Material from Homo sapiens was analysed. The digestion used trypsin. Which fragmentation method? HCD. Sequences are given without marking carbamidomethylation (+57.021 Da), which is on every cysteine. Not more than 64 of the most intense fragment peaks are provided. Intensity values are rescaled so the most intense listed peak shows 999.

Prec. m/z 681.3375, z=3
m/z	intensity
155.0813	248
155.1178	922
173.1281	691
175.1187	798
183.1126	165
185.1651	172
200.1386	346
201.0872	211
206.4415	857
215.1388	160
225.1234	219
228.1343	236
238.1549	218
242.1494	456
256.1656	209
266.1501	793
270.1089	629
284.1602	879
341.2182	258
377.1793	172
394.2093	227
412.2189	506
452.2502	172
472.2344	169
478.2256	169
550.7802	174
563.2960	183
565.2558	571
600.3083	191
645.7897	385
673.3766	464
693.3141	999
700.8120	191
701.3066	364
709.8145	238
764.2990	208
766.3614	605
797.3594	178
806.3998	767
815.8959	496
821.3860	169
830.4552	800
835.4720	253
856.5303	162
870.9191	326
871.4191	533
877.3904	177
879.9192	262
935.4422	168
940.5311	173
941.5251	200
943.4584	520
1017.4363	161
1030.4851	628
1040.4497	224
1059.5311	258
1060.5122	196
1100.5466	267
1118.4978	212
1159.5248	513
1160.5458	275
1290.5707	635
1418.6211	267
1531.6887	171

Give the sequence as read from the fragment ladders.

The precursor's neutral mass is 2040.991 Da, given m/z 681.3375 and charge 3+.

Stepping through the y ions from the C-terminus, beginning from water plus a proton (19.018):
y1 175.1187: +156.1009 = R
y3 377.1793: +202.0606 = a mass that would fit A + M, or D + S
y4 478.2256: +101.0463 = T
y5 565.2558: +87.0302 = S
y6 693.3141: +128.0583 = Q
y7 806.3998: +113.0857 = L/I
y8 943.4584: +137.0586 = H
y9 1030.4851: +87.0267 = S
y10 1159.5248: +129.0397 = E
y11 1290.5707: +131.0459 = M
y12 1418.6211: +128.0504 = Q
Remaining mass between the last y ion and MH+: 623.38 = a gap, left open

b fragments, read from the N-terminus, starting with one proton (1.007):
b? 284.1602: +283.1529 = a gap, left open
b? 412.2189: +128.0587 = Q

Given the precursor mass, the b ion at 412.2189 and the y ion at 1418.6211 break bonds that are 212.17 apart: a mass that would fit L/I + V

The steps fix [gap 283.1529]Q[gap 212.17]QMESHLQST[gap 202.0606]R, where a mass stands for residues that they leave open. L stands for leucine or isoleucine, which have the same mass.

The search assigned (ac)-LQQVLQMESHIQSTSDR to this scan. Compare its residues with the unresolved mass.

283.1529: (ac)-LQ, 283.153 by calculation
212.17: VL, 212.152 by calculation
202.0606: SD, 202.059 by calculation
Peptide mass: 2040.990 Da (calculated).

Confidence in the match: 99%
Labelled peaks:
- 175.1187: y1
- 200.1386: int(QV-28)
- 228.1343: int(QV)
- 242.1494: int(LQ)
- 256.1656: a2
- 266.1501: b2-18
- 284.1602: b2
- 341.2182: int(QVL)
- 377.1793: y3
- 394.2093: b3-18
- 412.2189: b3
- 472.2344: y8(2+)
- 478.2256: y4
- 565.2558: y5
- 645.7897: y11(2+)
- 693.3141: y6
- 700.8120: y12-18(2+)
- 701.3066: y12-17(2+)
- 709.8145: y12(2+)
- 766.3614: y13(2+)
- 806.3998: y7
- 815.8959: y14(2+)
- 870.9191: y15-18(2+)
- 871.4191: y15-17(2+)
- 879.9192: y15(2+)
- 935.4422: y16-17(2+)
- 943.4584: y8
- 1030.4851: y9
- 1159.5248: y10
- 1290.5707: y11
- 1418.6211: y12